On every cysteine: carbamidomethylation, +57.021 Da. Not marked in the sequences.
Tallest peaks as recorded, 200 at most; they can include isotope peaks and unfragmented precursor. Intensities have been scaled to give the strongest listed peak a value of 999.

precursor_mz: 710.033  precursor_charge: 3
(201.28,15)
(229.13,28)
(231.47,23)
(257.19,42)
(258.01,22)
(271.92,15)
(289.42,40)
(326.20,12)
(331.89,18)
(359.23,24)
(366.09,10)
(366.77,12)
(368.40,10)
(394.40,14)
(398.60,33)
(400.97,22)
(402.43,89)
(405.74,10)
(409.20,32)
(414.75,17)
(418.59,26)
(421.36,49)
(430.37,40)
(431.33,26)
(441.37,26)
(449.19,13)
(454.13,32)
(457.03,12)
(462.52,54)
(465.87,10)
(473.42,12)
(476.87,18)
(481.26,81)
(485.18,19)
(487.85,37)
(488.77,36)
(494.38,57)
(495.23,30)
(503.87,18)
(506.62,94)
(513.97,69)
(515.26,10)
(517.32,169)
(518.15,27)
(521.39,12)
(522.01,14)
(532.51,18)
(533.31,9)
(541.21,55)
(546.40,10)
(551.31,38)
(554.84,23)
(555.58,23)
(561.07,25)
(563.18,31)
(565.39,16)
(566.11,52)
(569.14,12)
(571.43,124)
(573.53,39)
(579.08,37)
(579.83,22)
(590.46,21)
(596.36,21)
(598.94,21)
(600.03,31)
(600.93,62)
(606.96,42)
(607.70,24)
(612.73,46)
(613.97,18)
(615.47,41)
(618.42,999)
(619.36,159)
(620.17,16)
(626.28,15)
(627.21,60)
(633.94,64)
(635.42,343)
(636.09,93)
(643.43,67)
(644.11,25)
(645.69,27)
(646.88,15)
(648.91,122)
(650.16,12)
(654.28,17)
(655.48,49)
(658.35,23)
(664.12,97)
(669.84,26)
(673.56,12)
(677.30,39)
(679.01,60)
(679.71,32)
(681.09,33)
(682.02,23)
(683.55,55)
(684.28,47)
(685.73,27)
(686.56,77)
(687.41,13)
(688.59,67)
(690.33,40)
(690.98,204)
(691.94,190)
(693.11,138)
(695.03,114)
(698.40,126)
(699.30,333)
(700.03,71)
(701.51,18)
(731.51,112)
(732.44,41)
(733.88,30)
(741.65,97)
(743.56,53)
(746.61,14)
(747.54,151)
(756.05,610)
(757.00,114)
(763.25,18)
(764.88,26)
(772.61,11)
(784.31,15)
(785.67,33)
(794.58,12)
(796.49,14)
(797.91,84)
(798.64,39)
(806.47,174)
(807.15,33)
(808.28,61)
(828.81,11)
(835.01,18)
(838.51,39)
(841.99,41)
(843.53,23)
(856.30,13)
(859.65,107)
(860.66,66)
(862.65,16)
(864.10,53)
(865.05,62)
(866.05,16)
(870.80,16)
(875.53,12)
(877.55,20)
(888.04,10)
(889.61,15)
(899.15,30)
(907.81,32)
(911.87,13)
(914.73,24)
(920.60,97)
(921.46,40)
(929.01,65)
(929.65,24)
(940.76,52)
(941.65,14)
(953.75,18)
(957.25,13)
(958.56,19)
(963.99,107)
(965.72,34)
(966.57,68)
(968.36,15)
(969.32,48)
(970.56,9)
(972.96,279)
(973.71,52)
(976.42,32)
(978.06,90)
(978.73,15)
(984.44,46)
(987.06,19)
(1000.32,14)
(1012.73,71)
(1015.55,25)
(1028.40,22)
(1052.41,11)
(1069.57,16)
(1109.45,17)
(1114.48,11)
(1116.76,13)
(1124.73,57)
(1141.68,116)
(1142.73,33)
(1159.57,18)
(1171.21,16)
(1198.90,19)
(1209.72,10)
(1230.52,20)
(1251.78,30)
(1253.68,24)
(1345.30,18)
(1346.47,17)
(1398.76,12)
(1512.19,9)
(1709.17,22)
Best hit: AISQNNRDIEQQITDLNR (confidence 99%)
Calculated mass: 2127.0669 Da
Intensity explained: 43%
Bond coverage: 12 of 17
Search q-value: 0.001
Protein's organism: Trypanosoma brucei
Order not fixed by the main ion series: A1-I2, N5-D8, N17-R18
Labelled peaks: 402.43 [y3], 506.62 [b9²⁺], 517.32 [y4], 518.15 [y4+i], 571.43 [b10²⁺], 615.47 [y10²⁺], 618.42 [y5], 619.36 [y5+i], 635.42 [b11²⁺], 648.91 [y16³⁺], 664.12 [y11-H2O²⁺], 699.30 [b12²⁺], 731.51 [y6], 732.44 [y6+i], 756.05 [b13²⁺], 806.47 [b14²⁺], 859.65 [y7], 860.66 [y7+i], 864.10 [b15²⁺], 865.05 [y14²⁺], 920.60 [b16²⁺], 929.01 [y15²⁺], 972.96 [y16²⁺], 1012.73 [b9], 1141.68 [b10], 1142.73 [b10+i]

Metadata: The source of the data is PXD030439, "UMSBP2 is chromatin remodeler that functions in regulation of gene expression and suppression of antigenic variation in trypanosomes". The specimen is from Trypanosoma brucei. Experimental condition: material: cell lysate; treatment: affinity pull-down with TbUMSBP2 bait; extract: high-salt eluate, SDS-PAGE gel band, tryptic digest. Digestion of the proteins employed trypsin. Mass spectrometer LTQ Orbitrap, fragmentation CID. Fragment tolerance: 0.5 m/z.